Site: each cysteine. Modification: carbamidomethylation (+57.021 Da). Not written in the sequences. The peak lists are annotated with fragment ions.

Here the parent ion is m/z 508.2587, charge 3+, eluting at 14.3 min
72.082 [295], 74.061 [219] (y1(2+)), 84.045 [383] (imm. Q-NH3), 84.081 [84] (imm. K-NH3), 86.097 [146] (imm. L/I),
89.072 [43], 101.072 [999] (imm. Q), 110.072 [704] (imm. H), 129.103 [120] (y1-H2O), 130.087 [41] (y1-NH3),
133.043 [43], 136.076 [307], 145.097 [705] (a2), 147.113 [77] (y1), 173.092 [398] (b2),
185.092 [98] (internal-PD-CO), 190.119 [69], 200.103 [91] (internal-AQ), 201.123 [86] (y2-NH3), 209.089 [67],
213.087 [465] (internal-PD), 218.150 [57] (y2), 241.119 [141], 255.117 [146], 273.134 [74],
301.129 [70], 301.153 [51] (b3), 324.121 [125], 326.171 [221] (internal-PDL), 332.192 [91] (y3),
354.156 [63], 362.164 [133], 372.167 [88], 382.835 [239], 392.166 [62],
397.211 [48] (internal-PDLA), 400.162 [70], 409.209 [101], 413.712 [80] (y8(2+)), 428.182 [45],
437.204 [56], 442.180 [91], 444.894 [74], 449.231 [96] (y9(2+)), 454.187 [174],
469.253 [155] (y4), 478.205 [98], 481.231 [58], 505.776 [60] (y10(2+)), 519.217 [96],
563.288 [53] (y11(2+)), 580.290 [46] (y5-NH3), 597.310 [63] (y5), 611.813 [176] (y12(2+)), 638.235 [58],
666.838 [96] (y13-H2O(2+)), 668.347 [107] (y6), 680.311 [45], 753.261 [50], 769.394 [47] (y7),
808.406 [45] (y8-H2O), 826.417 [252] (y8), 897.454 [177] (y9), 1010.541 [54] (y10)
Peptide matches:
  TAQPDLAGTAQHNAK, very high, 99%
Mods: none | Elemental formula: C63H103N21O23 | Bond coverage: 13 of 14 | Source protein: N5-carboxyaminoimidazole ribonucleotide mutase (purE, A0A6L9JJZ8) | Location: 2-16 | Species: Photorhabdus laumondii | Stretches of unproven order: T1-A2

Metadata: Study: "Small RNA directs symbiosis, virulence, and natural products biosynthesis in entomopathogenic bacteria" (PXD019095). Sampled organism(s): Photorhabdus laumondii. Protein cleavage by trypsin. MS used: Q Exactive.